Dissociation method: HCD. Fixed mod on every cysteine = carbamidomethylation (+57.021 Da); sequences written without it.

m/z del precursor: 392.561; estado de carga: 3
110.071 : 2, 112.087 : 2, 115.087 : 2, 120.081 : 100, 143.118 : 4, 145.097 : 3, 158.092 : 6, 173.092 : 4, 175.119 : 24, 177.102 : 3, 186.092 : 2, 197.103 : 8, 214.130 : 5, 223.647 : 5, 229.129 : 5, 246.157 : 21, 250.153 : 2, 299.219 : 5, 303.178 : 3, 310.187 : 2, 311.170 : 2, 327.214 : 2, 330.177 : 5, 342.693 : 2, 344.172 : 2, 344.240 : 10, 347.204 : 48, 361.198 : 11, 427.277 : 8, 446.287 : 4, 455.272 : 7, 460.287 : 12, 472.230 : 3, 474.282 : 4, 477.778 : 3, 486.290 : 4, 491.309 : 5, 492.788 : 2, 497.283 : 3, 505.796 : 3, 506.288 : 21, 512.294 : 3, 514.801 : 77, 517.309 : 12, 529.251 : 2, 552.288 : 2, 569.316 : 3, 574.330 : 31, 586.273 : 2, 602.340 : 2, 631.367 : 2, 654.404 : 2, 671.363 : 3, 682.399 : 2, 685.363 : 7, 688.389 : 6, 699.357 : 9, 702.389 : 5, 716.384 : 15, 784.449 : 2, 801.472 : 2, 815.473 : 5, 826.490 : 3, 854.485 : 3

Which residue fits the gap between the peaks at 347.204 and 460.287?
The separation is 113.083, consistent with leucine or isoleucine (L/I) at residue mass 113.084.

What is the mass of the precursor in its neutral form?
1174.661 Da; that is (m/z − 1.00728) times 3.

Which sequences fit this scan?
FGRLQGGLTAR (prob. 99%)

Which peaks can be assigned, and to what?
{"y1": 175.119, "y2": 246.157, "y3": 347.204, "y4": 460.287, "y5": 517.309, "y6": 574.330, "y7": 702.389, "y8": 815.473, "y9^2": 486.290, "y10^2": 514.801, "b3": 361.198, "b4": 474.282, "b5": 602.340, "b7": 716.384, "y1-17": 158.092, "y2-17": 229.129, "y3-17": 330.177, "y5-18^2": 250.153, "y7-17": 685.363, "y7-18^2": 342.693, "y9-17^2": 477.778, "y10-18^2": 505.796, "y10-17^2": 506.288, "b3-17": 344.172, "b7-17": 699.357, "a2": 177.102, "a4": 446.287, "a7": 688.389, "int(TA-28)": 145.097, "int(TA)": 173.092, "int(GR)": 214.130, "int(GRL)": 327.214, "int(GRLQ)": 455.272, "Imm-R-17": 112.087, "Imm-F": 120.081}

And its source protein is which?
Galectin-4 (LGALS4, P56470), residues 195 to 205.